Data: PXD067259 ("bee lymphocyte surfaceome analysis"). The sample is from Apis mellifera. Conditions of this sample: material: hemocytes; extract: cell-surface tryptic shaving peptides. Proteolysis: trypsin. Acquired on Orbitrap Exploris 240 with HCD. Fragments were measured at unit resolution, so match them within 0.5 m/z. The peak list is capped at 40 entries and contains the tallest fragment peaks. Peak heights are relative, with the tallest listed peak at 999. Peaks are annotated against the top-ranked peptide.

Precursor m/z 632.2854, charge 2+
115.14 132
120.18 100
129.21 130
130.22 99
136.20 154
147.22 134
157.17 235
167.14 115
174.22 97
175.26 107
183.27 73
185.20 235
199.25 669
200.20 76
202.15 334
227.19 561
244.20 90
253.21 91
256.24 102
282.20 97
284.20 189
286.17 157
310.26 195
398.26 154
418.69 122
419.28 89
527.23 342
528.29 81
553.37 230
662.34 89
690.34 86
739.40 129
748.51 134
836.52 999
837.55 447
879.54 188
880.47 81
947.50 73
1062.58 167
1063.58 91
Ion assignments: y1 = 147.22, y2 = 310.26, y4 = 553.37, y5 = 739.40, y6 = 836.52, y6^2+ = 418.69, y8 = 1062.58, b2 = 202.15, y1-H2O = 129.21, y7-H2O = 947.50, b2-NH3 = 185.20, b3-NH3 = 282.20, a2 = 174.22, immonium Y = 136.20, y6 isotope = 837.55, y8 isotope = 1063.58
ID: SNPEPWNEYK - 0.99
Share of listed intensity explained: 47%
Cleavages seen: 6 of 9
Taxon: Apis mellifera
Observed mass: 1262.556 Da
Stretches of unproven order: S1-N2, P3-E4, N7-E8